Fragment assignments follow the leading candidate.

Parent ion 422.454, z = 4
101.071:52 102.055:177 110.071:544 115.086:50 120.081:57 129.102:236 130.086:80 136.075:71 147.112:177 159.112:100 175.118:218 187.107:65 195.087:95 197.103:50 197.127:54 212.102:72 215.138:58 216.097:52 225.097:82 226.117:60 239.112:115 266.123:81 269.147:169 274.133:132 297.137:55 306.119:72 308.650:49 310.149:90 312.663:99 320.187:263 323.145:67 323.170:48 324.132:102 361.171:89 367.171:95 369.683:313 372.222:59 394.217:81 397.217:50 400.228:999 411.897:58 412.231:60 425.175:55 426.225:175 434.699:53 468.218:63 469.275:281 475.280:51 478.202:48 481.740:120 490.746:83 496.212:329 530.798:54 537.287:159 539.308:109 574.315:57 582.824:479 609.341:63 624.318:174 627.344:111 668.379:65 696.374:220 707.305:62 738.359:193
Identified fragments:
101.071  immonium Q
102.055  immonium E
110.071  immonium H
175.118  y_1+
195.087  internal HG
197.103  internal SH-CO
212.102  internal PN
225.097  internal SH
226.117  internal PQ
239.112  internal TH
269.147  y_4++
297.137  b_6++
310.149  b_3+
312.663  y_5++
361.171  y_6-NH3++
367.171  b_4+
369.683  y_6++
400.228  y_3+
425.175  internal THGE
426.225  y_7++
468.218  a_5+
478.202  b_5-H2O+
481.740  y_8-H2O++
490.746  y_8++
496.212  b_5+
537.287  y_4+
624.318  y_5+
707.305  b_7+
738.359  y_6+
Best hit: ATHGEPNELNSHPQR
Confidence in the match: secure
Competing matches: nothing close
Chemical formula: C69H107N25O25 | Bonds covered: 11 of 14 | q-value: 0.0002 | Source protein: glutamine--fructose-6-phosphate transaminase (isomerizing) (LOC116298194, A0A6P8IAX9) | Termini: one end was not made by the enzyme | Order taken from the database: A1-H3, P13-Q14

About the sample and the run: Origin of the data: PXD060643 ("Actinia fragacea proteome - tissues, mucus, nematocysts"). Sample from Actinia fragacea. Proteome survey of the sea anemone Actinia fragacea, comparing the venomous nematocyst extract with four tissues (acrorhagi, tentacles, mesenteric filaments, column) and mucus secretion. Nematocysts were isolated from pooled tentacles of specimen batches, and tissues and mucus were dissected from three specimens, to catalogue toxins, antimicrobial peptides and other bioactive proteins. Sample details: extract: SDT buffer protein extract, trypsin digest. The sample was digested using trypsin. Data acquired on Q Exactive HF.